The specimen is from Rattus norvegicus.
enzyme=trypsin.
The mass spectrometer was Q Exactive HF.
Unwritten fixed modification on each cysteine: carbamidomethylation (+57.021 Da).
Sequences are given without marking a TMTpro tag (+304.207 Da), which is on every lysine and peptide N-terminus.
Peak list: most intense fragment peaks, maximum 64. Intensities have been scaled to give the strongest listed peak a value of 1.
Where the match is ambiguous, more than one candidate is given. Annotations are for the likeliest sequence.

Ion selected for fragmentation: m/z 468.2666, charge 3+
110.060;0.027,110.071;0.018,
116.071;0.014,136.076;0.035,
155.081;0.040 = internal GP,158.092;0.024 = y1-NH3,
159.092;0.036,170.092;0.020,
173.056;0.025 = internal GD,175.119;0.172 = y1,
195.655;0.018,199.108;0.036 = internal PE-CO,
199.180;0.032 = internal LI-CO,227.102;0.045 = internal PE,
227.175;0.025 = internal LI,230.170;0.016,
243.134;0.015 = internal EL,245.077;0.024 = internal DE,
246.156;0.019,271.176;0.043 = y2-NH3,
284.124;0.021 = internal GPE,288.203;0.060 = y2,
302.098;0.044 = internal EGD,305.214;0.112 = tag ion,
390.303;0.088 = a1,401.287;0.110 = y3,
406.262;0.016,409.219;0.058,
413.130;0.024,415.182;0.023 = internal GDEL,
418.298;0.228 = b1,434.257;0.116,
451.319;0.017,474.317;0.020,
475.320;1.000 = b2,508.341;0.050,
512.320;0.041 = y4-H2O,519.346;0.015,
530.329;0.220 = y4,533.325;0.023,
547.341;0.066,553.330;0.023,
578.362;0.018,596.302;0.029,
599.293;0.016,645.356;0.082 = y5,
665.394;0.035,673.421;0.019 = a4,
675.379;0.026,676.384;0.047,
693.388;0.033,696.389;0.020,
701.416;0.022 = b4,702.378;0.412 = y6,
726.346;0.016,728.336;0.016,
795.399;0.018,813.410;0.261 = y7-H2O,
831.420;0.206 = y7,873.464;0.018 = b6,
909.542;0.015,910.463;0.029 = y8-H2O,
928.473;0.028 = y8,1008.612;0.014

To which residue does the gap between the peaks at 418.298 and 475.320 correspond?
gap=57.022; residue=glycine (G); residue mass=57.021

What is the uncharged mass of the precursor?
First m/z − 1.00728, then × 3: 1401.778 Da.

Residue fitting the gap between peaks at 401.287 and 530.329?
Peak-to-peak difference 129.042; matches glutamate (E), residue mass 129.043.

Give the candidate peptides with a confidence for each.
LGPEGDELIR 0.99